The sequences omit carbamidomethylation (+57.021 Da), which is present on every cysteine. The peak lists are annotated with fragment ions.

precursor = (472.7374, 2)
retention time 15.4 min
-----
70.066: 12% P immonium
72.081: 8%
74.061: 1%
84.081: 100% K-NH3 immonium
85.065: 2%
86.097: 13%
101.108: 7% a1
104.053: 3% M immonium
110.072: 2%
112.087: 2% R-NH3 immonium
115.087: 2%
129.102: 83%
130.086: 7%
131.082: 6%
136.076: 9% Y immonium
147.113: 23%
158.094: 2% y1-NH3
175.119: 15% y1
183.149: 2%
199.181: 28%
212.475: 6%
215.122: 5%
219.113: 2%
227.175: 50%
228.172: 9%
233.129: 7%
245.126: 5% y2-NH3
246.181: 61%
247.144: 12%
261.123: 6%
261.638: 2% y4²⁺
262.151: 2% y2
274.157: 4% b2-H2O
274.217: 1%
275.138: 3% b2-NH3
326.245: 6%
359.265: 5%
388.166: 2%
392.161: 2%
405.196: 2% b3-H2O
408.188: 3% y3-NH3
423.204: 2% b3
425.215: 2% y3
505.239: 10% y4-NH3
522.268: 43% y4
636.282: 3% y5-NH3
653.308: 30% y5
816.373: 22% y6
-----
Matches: {"KYMPYSR": "99%"}
PTMs: none | Chemical formula: C43H65N11O11S | Monoisotopic mass: 943.4586 Da | Precursor mass error: +1.8 ppm | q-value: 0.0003 | Measured neutral mass: 943.460 Da

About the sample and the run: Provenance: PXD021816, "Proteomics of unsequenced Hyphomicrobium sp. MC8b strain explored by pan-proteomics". Species of origin: Hyphomicrobium sp. MC8b. Sample details: strain: MC8b; material: cells; medium: mineral minimal medium; time: exponential phase; genome: PRJEB40967. The sample was digested using trypsin. Instrument of acquisition: Q Exactive HF.